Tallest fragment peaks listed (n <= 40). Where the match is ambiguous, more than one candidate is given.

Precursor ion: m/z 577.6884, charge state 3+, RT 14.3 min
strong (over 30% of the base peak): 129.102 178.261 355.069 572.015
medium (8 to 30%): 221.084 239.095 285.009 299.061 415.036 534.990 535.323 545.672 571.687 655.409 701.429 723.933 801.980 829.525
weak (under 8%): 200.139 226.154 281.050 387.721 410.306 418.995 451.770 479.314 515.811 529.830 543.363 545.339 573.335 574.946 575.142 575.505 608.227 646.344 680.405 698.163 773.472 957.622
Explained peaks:
* 573.335 = y5
* 701.429 = y6
* 829.525 = y7
* 957.622 = y8
* 479.314 = y8(2+)
* 543.363 = y9(2+)
* 655.409 = y11(2+)
* 723.933 = y12(2+)
* 773.472 = y13(2+)
* 801.980 = y14(2+)
* 534.990 = y14(3+)
* 646.344 = b6
* 387.721 = b7(2+)
* 451.770 = b8(2+)
* 515.811 = b9(2+)
* 571.687 = prec-H2O(3+)
* 572.015 = prec-NH3(3+)
* 535.323 = y14(3+) 13C
Top candidate: KGVHSHKKKKIRTSP
Match confidence: 0.99
Other candidates: -
PTMs: none
Chemical formula: C76H135N27O19
Calculated mass: 1730.0428 Da
Mass error: +0.4 ppm
Matched intensity: 36%
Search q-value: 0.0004
Organism: Homo sapiens
Observed mass: 1730.043 Da
Residues the ladder does not order: S5-H6, I11-P15

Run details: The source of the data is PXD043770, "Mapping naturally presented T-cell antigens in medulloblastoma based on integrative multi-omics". The sample is from Homo sapiens. Conditions of this sample: material: brain tumor tissue; clinical group: medulloblastoma; extract: HLA class II immunoprecipitation (Tü39 and L243). The peptides were not produced by a protease digestion step. Mass spectrometer: Orbitrap Fusion Lumos. Fragmentation method: HCD.